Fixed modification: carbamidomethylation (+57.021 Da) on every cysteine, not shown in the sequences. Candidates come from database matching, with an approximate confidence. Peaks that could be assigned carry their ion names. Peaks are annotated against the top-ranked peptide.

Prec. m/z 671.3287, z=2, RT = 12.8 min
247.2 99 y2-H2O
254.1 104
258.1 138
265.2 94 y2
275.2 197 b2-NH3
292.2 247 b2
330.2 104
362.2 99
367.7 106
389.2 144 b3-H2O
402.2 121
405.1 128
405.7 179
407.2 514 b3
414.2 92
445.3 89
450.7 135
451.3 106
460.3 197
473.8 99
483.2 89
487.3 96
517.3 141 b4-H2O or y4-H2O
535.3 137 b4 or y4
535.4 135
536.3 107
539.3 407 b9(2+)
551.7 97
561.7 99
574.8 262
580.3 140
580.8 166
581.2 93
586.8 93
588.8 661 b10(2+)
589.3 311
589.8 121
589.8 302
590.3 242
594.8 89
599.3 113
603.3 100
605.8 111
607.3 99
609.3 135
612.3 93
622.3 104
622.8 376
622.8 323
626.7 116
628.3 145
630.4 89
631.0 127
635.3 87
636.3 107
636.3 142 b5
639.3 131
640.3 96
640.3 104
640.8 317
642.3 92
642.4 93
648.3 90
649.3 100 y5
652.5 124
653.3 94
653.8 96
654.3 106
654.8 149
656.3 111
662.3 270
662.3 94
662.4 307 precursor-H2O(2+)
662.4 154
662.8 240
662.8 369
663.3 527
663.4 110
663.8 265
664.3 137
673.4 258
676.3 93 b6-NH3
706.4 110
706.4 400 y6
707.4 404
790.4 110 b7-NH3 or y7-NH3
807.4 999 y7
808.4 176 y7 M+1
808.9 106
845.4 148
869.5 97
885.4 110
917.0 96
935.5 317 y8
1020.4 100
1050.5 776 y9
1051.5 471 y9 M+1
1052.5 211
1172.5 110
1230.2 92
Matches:
1. YKDQTGNNRVF: firm
Formula: C58H88N18O19; Precursor error: -3.3 ppm; Bonds covered: 7 of 10; From protein: Retinoschisin (RS1, O15537); Neutral mass: 1340.643 Da

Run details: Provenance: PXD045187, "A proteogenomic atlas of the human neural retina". Origin (species): Homo sapiens. Conditions of this sample: material: neural retina; clinical group: healthy (no visual impairment). The digestion used chymotrypsin. Source instrument: timsTOF Pro 2. The fragment scans are low resolution (about ±0.5 m/z).